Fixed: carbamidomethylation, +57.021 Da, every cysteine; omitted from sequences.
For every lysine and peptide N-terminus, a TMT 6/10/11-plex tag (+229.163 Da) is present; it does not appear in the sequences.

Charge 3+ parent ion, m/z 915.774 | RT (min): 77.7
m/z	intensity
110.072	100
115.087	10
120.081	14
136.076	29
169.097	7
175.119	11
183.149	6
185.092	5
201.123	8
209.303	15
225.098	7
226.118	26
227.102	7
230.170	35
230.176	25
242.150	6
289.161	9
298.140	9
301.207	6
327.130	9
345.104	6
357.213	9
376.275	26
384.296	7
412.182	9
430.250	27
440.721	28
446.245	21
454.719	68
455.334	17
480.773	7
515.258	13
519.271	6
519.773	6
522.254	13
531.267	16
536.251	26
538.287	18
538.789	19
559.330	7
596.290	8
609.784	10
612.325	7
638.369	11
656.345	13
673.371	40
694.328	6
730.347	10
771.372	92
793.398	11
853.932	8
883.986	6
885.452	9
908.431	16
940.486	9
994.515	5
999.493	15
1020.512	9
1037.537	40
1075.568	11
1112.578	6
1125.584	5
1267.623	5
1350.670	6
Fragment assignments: {"110.072": "immonium H", "120.081": "immonium F", "136.076": "immonium Y", "175.119": "y(1)", "227.102": "int EP", "230.170": "whole tag", "289.161": "y(2)", "301.207": "b(1)", "430.250": "b(2)", "454.719": "b(6)++", "515.258": "y(4)", "519.271": "y(9)++", "519.773": "y(9)++ 13C", "536.251": "b(7)++", "609.784": "b(8)++", "656.345": "b(4)", "730.347": "y(6)", "771.372": "b(5)", "908.431": "b(6)", "940.486": "y(8)", "1020.512": "y(9)-NH3", "1037.537": "y(9)", "1267.623": "y(11)", "1350.670": "y(12)-CH4SO"}
Shortlist:
* AEPEDHYFLM(ox)TEPPLNTPENR | almost certain, 99%
Mods: oxidation on M10; Molecular formula: C118[13C]4H182N29[15N]O40S; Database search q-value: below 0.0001; Organism: Homo sapiens; Precursor neutral mass: 2744.300 Da; Order not shown by the fragments: P3-E4, L9-M10, T11-E12, P14-L15, N16-T17, P18-E19

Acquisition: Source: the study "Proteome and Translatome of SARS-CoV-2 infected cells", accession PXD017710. Taxonomy: Homo sapiens. Sample details: run type: fraction series; material: cells; fraction: 2. Proteins were proteolysed with trypsin. Fragmentation: HCD; instrument: Q Exactive HF.